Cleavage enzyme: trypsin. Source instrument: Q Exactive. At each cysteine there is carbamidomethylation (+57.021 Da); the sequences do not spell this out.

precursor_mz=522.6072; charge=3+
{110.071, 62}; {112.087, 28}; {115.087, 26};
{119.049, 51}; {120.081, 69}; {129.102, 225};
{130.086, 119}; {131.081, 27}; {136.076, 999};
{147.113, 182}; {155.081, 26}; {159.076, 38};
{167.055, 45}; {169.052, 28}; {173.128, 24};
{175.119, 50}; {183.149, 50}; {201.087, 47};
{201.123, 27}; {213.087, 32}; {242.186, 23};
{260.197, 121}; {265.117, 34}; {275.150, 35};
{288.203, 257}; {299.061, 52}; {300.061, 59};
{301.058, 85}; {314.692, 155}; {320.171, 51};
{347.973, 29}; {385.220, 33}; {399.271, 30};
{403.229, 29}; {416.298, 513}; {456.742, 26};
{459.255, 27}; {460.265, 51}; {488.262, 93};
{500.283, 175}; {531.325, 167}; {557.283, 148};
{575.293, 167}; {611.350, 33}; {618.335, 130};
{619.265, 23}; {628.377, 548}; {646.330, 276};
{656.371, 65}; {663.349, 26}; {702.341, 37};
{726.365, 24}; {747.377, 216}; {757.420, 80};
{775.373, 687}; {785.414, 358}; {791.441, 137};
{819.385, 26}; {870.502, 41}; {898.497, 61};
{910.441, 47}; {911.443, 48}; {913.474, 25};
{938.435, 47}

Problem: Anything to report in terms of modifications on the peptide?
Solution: None.

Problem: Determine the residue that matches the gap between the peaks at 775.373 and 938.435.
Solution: Spacing 163.062 -> tyrosine (Y), residue mass 163.063.

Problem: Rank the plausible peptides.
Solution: RYPASAEYPDLRK
Match confidence: confident, 99%

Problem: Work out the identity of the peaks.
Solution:
147.11: y1
416.30: y3
531.33: y4
628.38: y5
314.69: y5++
791.44: y6
320.17: b2
488.26: b4
575.29: b5
646.33: b6
775.37: b7
938.44: b8
129.10: y1-H2O
130.09: y1-NH3
399.27: y3-NH3
611.35: y5-NH3
557.28: b5-H2O
460.27: a4
618.34: a6
747.38: a7
910.44: a8
131.08: AS-CO internal
159.08: AS internal
201.09: AE internal
213.09: PD internal
385.22: DLR internal
112.09: immonium R-NH3
136.08: immonium Y
911.44: a8 isotope